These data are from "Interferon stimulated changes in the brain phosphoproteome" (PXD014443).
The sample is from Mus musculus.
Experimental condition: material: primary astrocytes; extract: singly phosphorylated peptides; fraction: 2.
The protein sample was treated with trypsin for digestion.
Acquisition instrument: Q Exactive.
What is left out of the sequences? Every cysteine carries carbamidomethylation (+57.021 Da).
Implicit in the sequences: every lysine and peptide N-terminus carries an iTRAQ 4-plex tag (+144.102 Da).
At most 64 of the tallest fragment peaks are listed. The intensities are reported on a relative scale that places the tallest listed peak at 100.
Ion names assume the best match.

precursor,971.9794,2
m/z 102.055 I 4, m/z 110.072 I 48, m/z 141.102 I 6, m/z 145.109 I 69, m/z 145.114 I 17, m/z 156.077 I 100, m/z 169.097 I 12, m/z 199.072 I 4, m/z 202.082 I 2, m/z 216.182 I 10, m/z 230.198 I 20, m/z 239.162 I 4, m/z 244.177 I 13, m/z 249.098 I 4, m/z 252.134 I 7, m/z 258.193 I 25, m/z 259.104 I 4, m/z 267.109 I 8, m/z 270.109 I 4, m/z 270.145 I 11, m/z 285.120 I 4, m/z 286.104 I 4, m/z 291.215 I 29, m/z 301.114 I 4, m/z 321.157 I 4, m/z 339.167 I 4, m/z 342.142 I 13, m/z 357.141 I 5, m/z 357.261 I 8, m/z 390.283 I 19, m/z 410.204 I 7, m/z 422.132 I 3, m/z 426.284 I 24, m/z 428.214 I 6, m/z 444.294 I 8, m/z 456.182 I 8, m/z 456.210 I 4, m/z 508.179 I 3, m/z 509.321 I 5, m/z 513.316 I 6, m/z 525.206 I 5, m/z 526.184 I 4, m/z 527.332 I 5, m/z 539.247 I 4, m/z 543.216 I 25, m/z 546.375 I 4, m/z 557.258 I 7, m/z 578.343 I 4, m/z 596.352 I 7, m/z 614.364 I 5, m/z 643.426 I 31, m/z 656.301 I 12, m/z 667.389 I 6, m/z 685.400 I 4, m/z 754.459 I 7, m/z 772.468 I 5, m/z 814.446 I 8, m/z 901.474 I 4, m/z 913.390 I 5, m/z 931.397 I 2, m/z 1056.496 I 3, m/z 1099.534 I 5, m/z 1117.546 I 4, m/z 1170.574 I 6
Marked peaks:
| m/z | ion |
|---|---|
| 156.077 | y1 +H |
| 285.120 | y2 +E |
| 342.142 | y3 +G |
| 456.182 | y4 +N |
| 543.216 | y5 +S |
| 656.301 | y6 +I |
| 258.193 | b1 +L |
| 426.284 | b3 +PA |
| 527.332 | b4 +T |
| 614.364 | b5 +S |
| 685.400 | b6 +A |
| 814.446 | b7 +E |
| 901.474 | b8 +S |
| 1117.546 | b10 +ES |
| 267.109 | y2-H2O |
| 525.206 | y5-H2O |
| 509.321 | b4-H2O |
| 596.352 | b5-H2O |
| 667.389 | b6-H2O |
| 1099.534 | b10-H2O |
| 1170.574 | b11-H2O |
| 230.198 | a1 |
| 141.102 | PA-CO internal |
| 169.097 | PA internal |
| 202.082 | SN internal |
| 252.134 | PAT-H2O internal |
| 259.104 | SNG internal |
| 270.145 | PAT internal |
| 301.114 | NGE internal |
| 428.214 | PATSA internal |
| 557.258 | PATSAE internal |
| 102.055 | imm E |
| 110.072 | imm H |
| 145.109 | tag ion |
Rank 1: LPATSAESESAVISNGEH (near certain)
Modifications: only the fixed ones; Explained intensity: 68%; Backbone bonds with an ion: 14 of 17; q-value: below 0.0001; Order not shown by the fragments: P2-A3, E9-S10, A11-V12